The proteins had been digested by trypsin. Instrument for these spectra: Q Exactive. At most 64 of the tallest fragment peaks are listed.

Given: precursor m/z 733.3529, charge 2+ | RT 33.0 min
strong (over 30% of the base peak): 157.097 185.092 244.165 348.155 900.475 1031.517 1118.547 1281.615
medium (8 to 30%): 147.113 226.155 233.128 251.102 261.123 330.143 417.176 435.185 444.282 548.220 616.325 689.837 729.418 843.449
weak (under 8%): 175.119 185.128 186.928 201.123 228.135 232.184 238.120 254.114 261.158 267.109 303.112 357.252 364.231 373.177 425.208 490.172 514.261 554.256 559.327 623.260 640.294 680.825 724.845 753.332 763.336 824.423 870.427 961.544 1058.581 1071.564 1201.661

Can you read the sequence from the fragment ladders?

In neutral form, the 2+ precursor at m/z 733.3529 has a mass of 1464.691 Da.

Here is the y series, read from the C-terminus and starting from water plus a proton (19.018):
y1 147.113: +128.095 = K
y2 244.165: +97.052 = P
y3 357.252: +113.087 = L/I
y4 444.282: +87.030 = S
y6 616.325: +172.043 = a gap, perhaps D + G
y7 729.418: +113.093 = L/I
y8 843.449: +114.031 = N
y9 900.475: +57.026 = G
y10 1031.517: +131.042 = M
y11 1118.547: +87.030 = S
y12 1281.615: +163.068 = Y
Final y -> MH+: 184.08 = a gap, perhaps P + S

b ions in order from the N-terminus, measured from a proton (1.007):
b2 185.092: +184.085 = a gap, perhaps P + S
b3 348.155: +163.063 = Y
b4 435.185: +87.030 = S

So far the sequence reads {184.085}YSMGNL{172.043}SLPK, with masses in place of the unread parts. L stands for leucine or isoleucine, which have the same mass.

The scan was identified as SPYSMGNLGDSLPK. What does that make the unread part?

184.085: SP, 184.085 by calculation
172.043: GD, 172.048 by calculation
Total: 1464.692 Da calculated, 1464.691 Da from the precursor.

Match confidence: 99%
What each peak is:
  147.113 y1+
  157.097 a2+
  185.092 b2+
  201.123 internal SL
  226.155 y2-H2O+
  228.135 internal NL
  233.128 internal PY-CO
  244.165 y2+
  251.102 internal YS
  261.123 internal PY
  303.112 internal MGN
  330.143 b3-H2O+
  348.155 b3+
  357.252 y3+
  417.176 b4-H2O+
  435.185 b4+
  444.282 y4+
  548.220 b5-H2O+
  616.325 y6+
  680.825 y13-H2O++
  689.837 y13++
  724.845 precursor-NH3++
  729.418 y7+
  843.449 y8+
  900.475 y9+
  1031.517 y10+
  1118.547 y11+
  1281.615 y12+